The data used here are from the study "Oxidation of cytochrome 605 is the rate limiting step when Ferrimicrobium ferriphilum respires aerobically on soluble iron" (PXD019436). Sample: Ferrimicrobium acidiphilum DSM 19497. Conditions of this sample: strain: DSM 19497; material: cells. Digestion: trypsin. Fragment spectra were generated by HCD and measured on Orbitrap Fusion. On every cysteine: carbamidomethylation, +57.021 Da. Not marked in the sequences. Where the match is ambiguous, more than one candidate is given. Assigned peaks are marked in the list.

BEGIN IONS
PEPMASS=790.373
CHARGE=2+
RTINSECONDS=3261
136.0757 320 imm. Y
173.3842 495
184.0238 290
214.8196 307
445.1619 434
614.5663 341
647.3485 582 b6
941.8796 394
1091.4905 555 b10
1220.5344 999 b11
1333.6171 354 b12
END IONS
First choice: GAYELLEDAEEILD, low, 55%; none of these, low, 45%